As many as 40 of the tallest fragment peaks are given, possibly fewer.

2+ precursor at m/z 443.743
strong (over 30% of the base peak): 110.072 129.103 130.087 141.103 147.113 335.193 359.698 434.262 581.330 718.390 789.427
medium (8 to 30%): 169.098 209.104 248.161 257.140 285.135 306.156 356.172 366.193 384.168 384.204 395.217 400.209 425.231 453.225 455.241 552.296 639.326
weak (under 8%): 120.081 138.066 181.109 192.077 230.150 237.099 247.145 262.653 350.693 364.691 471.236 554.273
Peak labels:
147.113 y1+
248.161 y2+
335.193 y3+
434.262 y4+
581.330 y5+
718.390 y6+
359.698 y6++
789.427 y7+
395.217 y7++
169.098 b2+
306.156 b3+
453.225 b4+
552.296 b5+
639.326 b6+
129.103 y1-H2O+
130.087 y1-NH3+
230.150 y2-H2O+
350.693 y6-H2O++
141.103 a2+
425.231 a4+
181.109 int(AH-CO)
209.104 int(AH)
247.145 int(FV)
257.140 int(HF-CO)
285.135 int(HF)
356.172 int(AHF)
384.204 int(HFV)
455.241 int(AHFV)
471.236 int(HFVS)
110.072 immonium H
120.081 immonium F
Peptide: PAHFVSTK, probability 99%
PTMs: none
Molecular formula: C41H63N11O11
Source protein: Large ribosomal subunit protein eL21 (rpl21, Q6IQQ0)
Taxon: Danio rerio
Neutral mass: 885.471 Da

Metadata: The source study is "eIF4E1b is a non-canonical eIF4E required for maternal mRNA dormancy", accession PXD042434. Organism of origin: Danio rerio. The proteins underwent trypsin digestion. Acquired with HCD fragmentation.